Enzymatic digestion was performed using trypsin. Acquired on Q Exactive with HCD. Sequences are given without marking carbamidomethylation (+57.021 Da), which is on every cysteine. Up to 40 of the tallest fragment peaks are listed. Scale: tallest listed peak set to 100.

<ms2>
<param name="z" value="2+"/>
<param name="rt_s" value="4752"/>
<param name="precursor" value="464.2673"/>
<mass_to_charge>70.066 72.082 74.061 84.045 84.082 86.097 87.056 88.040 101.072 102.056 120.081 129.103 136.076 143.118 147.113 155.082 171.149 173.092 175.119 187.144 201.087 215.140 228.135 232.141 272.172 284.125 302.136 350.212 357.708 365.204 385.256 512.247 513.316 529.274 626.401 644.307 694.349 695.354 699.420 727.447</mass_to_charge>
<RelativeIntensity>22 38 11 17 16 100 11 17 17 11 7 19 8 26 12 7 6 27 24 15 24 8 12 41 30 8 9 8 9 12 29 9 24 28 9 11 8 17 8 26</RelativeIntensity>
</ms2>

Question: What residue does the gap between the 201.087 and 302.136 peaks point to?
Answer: Difference 101.049, in line with threonine (T) (residue mass 101.048).

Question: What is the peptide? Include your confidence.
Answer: AETIQPLR, probability 98%

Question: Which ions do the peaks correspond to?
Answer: 175.119 = y1, 385.256 = y3, 513.316 = y4, 626.401 = y5, 727.447 = y6, 201.087 = b2, 302.136 = b3, 284.125 = b3-H2O, 173.092 = a2, 187.144 = internal TI-CO, 215.140 = internal TI, 70.066 = imm(P), 74.061 = imm(T), 84.045 = imm(E-H2O), 86.097 = imm(L/I), 101.072 = imm(Q), 102.056 = imm(E)

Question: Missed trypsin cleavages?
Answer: It has none.

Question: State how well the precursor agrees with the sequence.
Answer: Theoretical m/z = 464.2665, thus error = +1.6 ppm.

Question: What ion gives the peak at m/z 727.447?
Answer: The peak at m/z 727.447 belongs to y6, i.e. the last 6 residues (TIQPLR), charge 1+.

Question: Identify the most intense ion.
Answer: The peak at m/z 86.097 belongs to imm(L/I), i.e. the immonium ion of leucine or isoleucine.